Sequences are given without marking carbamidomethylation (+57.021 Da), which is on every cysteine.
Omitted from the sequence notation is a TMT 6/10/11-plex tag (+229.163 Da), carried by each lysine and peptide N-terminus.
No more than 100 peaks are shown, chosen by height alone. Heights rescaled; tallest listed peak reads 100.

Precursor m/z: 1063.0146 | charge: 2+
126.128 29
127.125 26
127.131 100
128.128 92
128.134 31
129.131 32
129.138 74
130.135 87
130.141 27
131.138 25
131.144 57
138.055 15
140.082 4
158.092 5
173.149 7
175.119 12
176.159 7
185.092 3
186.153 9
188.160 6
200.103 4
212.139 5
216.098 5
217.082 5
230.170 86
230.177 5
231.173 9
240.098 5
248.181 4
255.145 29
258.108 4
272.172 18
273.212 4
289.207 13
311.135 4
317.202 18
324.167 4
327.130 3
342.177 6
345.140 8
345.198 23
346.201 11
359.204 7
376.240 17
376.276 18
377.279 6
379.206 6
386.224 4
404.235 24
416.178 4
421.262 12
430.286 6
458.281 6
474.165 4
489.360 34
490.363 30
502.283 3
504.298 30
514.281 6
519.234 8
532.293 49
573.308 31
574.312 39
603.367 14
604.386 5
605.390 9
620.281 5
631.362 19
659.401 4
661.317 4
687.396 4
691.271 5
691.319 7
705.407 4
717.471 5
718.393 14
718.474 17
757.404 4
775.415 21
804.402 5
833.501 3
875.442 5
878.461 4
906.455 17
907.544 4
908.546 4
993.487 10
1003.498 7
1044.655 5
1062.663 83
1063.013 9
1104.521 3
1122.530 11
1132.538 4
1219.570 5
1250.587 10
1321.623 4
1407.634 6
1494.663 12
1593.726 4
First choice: SSQVSGMSEQALATCSPR
Reliability: firm
Calculated monoisotopic mass: 2124.0142 Da
Mass error: +0.2 ppm
Share of listed intensity explained: 72%
Backbone bonds with an ion: 17 of 17
Source protein: General vesicular transport factor p115 (Uso1, P41542)
Species: Rattus norvegicus
Precursor neutral mass: 2124.015 Da
Order not shown by the fragments: none
Ions assigned: 126.128: tag reporter, 127.125: tag reporter, 127.131: tag reporter, 128.128: tag reporter, 128.134: tag reporter, 129.131: tag reporter, 129.138: tag reporter, 130.135: tag reporter, 130.141: tag reporter, 131.138: tag reporter, 131.144: tag reporter, 158.092: y(1)-NH3, 175.119: y(1), 185.092: SP internal, 200.103: QA internal, 216.098: SQ internal, 217.082: SE internal, 230.170: cleaved tag, 231.173: cleaved tag+i, 240.098: EQ-H2O internal, 255.145: y(2)-NH3, 258.108: EQ internal, 272.172: y(2), 289.207: a(1), 317.202: b(1), 327.130: SEQ-H2O internal, 342.177: y(3)-NH3, 345.140: SEQ internal, 359.204: y(3), 376.240: a(2), 386.224: b(2)-H2O, 404.235: b(2), 416.178: SEQA internal, 504.298: a(3), 514.281: b(3)-H2O, 519.234: y(4), 532.293: b(3), 603.367: a(4), 620.281: y(5), 631.362: b(4), 691.319: y(6), 718.393: b(5), 757.404: b(6)-H2O, 775.415: b(6), 804.402: y(7), 875.442: y(8), 878.461: a(7), 906.455: b(7), 993.487: b(8), 1003.498: y(9), 1063.013: parent²⁺, 1104.521: b(9)-H2O, 1122.530: b(9), 1132.538: y(10), 1219.570: y(11), 1250.587: b(10), 1321.623: b(11), 1407.634: y(13), 1494.663: y(14), 1593.726: y(15)

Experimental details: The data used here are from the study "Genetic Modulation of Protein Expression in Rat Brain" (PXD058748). Origin (species): Rattus norvegicus. Brain proteomes of two parental rat strains and 29 HXB/BXH recombinant inbred strains were profiled by TMT-based proteomics to map genetic regulation of protein expression. Runs are fractions of pooled TMT-labelled samples, so individual strains are mixed within each run. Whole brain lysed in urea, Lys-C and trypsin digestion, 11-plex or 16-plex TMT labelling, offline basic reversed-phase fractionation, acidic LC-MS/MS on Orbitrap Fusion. Recorded for this sample: material: whole brain. The protease here was trypsin. Measured on Orbitrap Fusion (HCD).